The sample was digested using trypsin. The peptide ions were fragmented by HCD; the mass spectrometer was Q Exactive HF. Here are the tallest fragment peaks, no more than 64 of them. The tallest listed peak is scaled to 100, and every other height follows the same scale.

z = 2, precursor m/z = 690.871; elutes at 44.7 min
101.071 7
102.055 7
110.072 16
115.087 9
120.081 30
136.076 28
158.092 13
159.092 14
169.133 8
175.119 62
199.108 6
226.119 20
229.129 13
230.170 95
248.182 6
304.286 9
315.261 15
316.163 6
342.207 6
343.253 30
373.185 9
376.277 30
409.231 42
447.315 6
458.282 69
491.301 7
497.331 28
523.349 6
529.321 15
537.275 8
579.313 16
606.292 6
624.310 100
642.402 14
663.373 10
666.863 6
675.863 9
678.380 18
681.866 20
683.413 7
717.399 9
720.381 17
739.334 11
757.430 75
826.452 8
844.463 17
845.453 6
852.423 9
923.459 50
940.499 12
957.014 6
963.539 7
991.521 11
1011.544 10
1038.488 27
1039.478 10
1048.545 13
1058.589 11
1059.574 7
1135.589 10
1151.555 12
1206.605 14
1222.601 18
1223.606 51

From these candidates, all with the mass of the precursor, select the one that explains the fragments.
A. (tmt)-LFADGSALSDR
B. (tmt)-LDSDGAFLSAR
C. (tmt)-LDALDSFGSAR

Choice C ((tmt)-LDALDSFGSAR). b and y ions with a match: 4 for A, 8 for B and 17 for C.

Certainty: confident, 99%
Ions assigned:
ion	m/z
y1	175.12
y5	537.28
y6	624.31
y7	739.33
y8	852.42
y9	923.46
y10	1038.49
b1	343.25
b2	458.28
b3	529.32
b4	642.40
b5	757.43
b6	844.46
b7	991.52
b8	1048.55
b9	1135.59
b10	1206.61
y1-NH3	158.09
y2-NH3	229.13
y3-NH3	316.16
y4-NH3	373.19
y6-H2O	606.29
b6-H2O	826.45
a1	315.26
a7	963.54
precursor-H2O^2	681.87
imm(F)	120.08
cleaved tag	230.17